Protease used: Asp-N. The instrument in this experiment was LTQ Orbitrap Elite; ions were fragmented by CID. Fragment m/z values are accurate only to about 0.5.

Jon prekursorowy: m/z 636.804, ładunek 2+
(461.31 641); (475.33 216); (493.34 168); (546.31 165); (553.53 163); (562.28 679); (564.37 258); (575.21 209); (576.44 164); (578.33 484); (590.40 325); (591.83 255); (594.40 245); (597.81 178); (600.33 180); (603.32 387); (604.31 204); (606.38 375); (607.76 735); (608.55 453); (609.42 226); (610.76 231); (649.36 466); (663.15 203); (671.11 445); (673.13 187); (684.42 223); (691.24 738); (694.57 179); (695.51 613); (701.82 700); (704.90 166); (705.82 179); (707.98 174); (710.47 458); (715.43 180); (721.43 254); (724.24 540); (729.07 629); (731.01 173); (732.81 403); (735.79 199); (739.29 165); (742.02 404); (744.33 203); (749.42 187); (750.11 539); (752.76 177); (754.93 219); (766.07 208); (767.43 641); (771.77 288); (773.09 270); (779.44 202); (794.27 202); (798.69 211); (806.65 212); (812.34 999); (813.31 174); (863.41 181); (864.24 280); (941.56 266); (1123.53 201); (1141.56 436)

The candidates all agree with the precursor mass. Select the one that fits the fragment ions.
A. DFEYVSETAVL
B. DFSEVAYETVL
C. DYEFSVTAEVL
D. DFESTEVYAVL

B, DFSEVAYETVL. A count of matched b and y ions gives 1 for A, 8 for B, 1 for C and 3 for D.

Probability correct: 0.99
Fragment annotation: 461.31 (y4), 578.33 (b5), 649.36 (b6), 695.51 (y6), 812.34 (b7), 813.31 (b7 M+1), 941.56 (b8), 1123.53 (b10-18), 1141.56 (b10)